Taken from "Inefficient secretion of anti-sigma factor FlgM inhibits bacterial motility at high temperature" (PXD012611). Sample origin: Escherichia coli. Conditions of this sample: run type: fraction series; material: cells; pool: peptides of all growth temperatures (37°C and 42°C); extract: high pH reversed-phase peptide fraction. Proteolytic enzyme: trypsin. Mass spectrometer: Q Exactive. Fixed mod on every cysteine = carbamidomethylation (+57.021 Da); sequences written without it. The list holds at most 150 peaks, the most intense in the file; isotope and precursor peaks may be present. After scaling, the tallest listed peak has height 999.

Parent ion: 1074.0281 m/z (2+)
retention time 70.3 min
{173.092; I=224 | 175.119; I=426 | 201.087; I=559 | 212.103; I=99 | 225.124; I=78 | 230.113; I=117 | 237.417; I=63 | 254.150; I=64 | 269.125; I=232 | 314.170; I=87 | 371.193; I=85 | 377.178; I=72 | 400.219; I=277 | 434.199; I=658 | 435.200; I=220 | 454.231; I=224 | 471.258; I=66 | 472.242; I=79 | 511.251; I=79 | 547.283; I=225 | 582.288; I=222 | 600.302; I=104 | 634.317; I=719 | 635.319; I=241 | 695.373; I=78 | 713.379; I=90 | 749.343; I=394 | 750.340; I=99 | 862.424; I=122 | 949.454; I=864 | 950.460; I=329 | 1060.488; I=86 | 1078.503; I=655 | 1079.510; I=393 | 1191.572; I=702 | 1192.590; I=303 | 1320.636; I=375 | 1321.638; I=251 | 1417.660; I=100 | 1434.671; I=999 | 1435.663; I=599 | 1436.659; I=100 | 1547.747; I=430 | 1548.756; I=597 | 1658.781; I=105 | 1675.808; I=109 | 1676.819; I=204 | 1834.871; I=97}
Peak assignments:
175.119	y(1)
377.178	y(3)
434.199	y(4)
547.283	y(5)
634.317	y(6)
749.343	y(7)
862.424	y(8)
949.454	y(9)
1078.503	y(10)
1191.572	y(11)
1320.636	y(12)
1434.671	y(13)
1547.747	y(14)
1675.808	y(15)
201.087	b(2)
314.170	b(3)
371.193	b(4)
472.242	b(5)
600.302	b(6)
713.379	b(7)
1060.488	y(10)-18
1417.660	y(13)-17
1658.781	y(15)-17
454.231	b(5)-18
582.288	b(6)-18
695.373	b(7)-18
173.092	a(2)
212.103	TQ-18 internal
230.113	TQ internal
400.219	LGTQ internal
435.200	y(4) isotope
635.319	y(6) isotope
750.340	y(7) isotope
950.460	y(9) isotope
1079.510	y(10) isotope
1321.638	y(12) isotope
1435.663	y(13) isotope
1436.659	y(13) 2nd isotope
1548.756	y(14) isotope
1676.819	y(15) isotope
Rank 1: AELGTQLNELESLDSLGSDR (very strong)
PTMs: none
Molecular formula: C88H147N25O37
Bonds covered: 17 of 19
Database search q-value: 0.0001
Protein: Flagellar hook-associated protein 3 (flgL, P29744)
Protein's organism: Escherichia coli
Observed mass: 2146.042 Da